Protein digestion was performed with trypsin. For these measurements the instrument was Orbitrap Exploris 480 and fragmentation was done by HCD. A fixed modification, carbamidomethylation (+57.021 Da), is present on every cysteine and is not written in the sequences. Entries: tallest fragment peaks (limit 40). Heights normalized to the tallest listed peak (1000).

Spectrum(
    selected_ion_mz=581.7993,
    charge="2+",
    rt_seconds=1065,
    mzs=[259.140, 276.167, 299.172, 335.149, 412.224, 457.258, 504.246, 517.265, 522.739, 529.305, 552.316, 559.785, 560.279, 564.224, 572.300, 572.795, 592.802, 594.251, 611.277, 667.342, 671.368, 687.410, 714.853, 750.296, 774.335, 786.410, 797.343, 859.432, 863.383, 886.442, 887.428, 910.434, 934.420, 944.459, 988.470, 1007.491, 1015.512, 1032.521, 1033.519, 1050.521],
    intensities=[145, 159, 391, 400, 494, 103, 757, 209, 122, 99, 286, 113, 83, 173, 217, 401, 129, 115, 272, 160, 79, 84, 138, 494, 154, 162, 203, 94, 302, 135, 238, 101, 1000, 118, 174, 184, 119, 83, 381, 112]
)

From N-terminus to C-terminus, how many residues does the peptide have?
The peptide has 9 residues.

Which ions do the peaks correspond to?
276.167 y2 +TR, 552.316 y4 +YI, 667.342 y5 +D, 412.224 y6²⁺ +R, 611.277 b5, 774.335 b6 +Y, 887.428 b7 +I, 988.470 b8 +T, 259.140 y2-NH3, 594.251 b5-NH3, 859.432 a7, 572.795 precursor-H2O²⁺

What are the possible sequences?
(pyro)-QLDRDYITR 90%

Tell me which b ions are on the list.
b5, b6, b7 and b8.

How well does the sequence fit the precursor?
Referenced to the computed m/z of 581.7962, the error is +5.3 ppm.

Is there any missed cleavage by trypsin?
1, after R4.

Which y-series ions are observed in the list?
y2, y4, y5 and y6.